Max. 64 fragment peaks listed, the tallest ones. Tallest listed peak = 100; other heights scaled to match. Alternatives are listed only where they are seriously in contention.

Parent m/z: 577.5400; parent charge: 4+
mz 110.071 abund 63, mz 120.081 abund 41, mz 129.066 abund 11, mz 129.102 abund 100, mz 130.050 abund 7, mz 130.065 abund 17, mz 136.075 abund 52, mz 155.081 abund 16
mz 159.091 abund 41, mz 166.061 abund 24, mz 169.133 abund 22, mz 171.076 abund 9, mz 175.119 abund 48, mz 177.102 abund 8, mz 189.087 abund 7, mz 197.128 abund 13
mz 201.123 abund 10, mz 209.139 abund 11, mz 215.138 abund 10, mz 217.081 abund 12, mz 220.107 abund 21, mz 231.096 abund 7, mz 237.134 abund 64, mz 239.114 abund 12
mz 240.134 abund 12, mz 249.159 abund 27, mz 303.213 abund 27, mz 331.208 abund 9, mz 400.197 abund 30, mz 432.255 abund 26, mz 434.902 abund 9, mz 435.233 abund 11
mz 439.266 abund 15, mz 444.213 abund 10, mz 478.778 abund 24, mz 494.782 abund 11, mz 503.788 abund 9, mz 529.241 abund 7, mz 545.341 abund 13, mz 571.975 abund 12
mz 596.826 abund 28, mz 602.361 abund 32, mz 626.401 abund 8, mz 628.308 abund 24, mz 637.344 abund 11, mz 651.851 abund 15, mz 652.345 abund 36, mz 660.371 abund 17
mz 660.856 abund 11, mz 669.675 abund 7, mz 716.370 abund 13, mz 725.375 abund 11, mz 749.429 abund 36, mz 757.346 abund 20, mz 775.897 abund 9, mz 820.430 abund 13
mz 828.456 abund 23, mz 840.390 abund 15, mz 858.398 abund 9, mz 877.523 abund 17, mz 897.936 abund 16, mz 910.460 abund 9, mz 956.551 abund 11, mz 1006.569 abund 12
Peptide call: VHYLDETEQWEKFGLEKR
P(correct): 0.99
Lower-ranked matches: none
Mods: none | Chemical formula: C105H155N27O32 | Precursor mass error: -1.0 ppm | Backbone bonds with an ion: 16 of 17 | Organism: Homo sapiens | Precursor neutral mass: 2306.131 Da | Order taken from the database: V1-H2
Fragment matches:
| m/z | ion |
|---|---|
| 110.071 | Imm-H |
| 120.081 | Imm-F |
| 136.075 | Imm-Y |
| 159.091 | Imm-W |
| 175.119 | y1 |
| 209.139 | a2 |
| 231.096 | int. ET |
| 237.134 | b2 |
| 303.213 | y2 |
| 400.197 | b3 |
| 432.255 | y3 |
| 439.266 | y7++ |
| 494.782 | y8-H2O++ |
| 503.788 | y8++ |
| 529.241 | int. HYLD |
| 545.341 | y4 |
| 596.826 | y9++ |
| 602.361 | y5 |
| 628.308 | b5 |
| 651.851 | y10-H2O++ |
| 652.345 | y10-NH3++ |
| 660.856 | y10++ |
| 716.370 | y11-H2O++ |
| 725.375 | y11++ |
| 749.429 | y6 |
| 757.346 | b6 |
| 775.897 | y12++ |
| 840.390 | b7-H2O |
| 858.398 | b7 |
| 877.523 | y7 |
| 897.936 | y14++ |
| 1006.569 | y8 |

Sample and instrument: organism=Homo sapiens. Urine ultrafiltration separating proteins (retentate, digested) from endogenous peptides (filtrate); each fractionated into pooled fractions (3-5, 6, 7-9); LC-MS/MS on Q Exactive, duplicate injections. Experimental condition: material: urine; clinical group: healthy; extract: protein fraction (ultrafiltration retentate, digested); fraction: fraction 7-9; method: LC-MS/MS, Q Exactive. Fragmented by HCD.